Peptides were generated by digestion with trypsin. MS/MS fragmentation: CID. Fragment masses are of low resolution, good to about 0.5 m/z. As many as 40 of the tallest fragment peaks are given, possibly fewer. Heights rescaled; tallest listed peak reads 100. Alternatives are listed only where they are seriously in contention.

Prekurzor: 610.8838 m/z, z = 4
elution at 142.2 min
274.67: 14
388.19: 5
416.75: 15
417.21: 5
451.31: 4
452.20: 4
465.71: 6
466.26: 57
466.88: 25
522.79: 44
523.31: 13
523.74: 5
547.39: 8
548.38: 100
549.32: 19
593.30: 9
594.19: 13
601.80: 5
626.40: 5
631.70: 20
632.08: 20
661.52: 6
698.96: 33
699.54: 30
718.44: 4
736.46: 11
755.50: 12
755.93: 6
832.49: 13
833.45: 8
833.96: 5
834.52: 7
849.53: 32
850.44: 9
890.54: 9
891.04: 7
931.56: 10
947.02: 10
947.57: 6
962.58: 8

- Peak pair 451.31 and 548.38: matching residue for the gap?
  With a residue mass of 97.05, proline (P) matches the gap of 97.07.

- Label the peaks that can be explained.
    451.31 y1
  548.38 y2
  274.67 y2++
  661.52 y3
  698.96 y10++
  755.50 y11++
  718.44 b4
  832.49 b6
  416.75 b6++
  931.56 b7
  466.26 b7++
  522.79 b8++
  890.54 b15++
  947.02 b16++
  549.32 y2 13C

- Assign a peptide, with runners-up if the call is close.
  1. [TMTpro]-TIAQGGVLPNIQAVLLPK[TMTpro] (0.99)